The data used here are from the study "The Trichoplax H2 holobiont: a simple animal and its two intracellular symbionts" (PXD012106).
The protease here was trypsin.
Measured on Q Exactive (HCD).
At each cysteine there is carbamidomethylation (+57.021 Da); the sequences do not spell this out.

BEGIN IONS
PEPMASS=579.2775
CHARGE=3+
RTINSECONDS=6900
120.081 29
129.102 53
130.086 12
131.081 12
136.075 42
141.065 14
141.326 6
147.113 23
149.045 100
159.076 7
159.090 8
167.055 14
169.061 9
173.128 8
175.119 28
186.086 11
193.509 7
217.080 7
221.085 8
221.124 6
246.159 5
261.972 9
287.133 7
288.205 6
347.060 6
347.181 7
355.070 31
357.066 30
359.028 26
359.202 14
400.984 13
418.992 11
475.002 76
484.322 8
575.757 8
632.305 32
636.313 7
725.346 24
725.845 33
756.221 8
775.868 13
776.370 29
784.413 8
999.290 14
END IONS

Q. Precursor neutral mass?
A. Multiplying (m/z − 1.00728) by 3 gives a neutral mass of 1734.811 Da.

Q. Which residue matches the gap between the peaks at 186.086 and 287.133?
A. Between the peaks lies a gap of 101.047, matching threonine (T), for which the residue mass is 101.048.

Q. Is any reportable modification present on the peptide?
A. Nope.

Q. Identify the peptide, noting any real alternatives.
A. ANTWLNRDEYNPSR
Estimated confidence: firm

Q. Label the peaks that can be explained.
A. imm. Y = 136.075; imm. W = 159.090; b2-NH3 = 169.061; y1 = 175.119; b2 = 186.086; b3 = 287.133; y3 = 359.202; y9++ = 575.757; y10++ = 632.305; y5 = 636.313; y11++ = 725.346; y11++ iso1 = 725.845; y12++ = 775.868